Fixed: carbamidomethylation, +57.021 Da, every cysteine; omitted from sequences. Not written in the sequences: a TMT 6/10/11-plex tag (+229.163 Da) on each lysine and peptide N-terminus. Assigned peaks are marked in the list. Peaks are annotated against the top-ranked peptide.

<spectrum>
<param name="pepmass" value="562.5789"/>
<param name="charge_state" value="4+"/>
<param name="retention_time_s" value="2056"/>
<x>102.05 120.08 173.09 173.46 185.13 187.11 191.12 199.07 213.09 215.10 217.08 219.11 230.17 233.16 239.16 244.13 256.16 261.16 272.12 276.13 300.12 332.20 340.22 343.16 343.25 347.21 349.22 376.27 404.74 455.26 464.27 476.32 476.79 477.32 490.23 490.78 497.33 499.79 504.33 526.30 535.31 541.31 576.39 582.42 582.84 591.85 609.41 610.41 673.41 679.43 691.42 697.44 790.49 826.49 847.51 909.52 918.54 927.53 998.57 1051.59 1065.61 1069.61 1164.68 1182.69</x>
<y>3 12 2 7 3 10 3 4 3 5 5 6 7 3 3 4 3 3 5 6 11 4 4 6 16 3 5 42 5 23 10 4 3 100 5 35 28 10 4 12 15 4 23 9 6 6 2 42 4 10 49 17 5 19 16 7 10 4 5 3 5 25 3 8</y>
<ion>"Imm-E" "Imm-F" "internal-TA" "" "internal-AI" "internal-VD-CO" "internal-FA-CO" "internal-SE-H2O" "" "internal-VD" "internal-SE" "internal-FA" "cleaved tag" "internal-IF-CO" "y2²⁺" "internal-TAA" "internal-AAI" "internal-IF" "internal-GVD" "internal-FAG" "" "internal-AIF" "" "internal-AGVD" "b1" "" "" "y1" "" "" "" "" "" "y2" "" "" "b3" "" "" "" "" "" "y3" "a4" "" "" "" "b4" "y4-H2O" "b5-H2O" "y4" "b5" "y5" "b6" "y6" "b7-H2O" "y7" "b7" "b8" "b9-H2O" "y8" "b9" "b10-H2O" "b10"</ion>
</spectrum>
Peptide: LPGISETAAIFAGVDVTK
Est. probability: 99%
Modified residues: only the fixed ones; Chemical formula: C97[13C]8H173N21[15N]2O30; Precursor mass error: -2.8 ppm; Explained intensity: 76%; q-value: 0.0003; Protein match: Succinate dehydrogenase [ubiquinone] flavoprotein subunit, mitochondrial (CTHT_0057970, G0SCP6); Location: 381-398

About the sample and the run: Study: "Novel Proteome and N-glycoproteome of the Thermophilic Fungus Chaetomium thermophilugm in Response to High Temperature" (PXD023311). Taxon: Thermochaetoides thermophila. Sample conditions: strain: CGMCC 3.17990; material: mycelium; medium: CCM medium; time: 3 days growth; temperature: 30, 50 and 55 °C mixed in one TMT set; fraction: 17. Proteins were digested with trypsin. Fragmentation by HCD; spectra measured on Q Exactive Plus.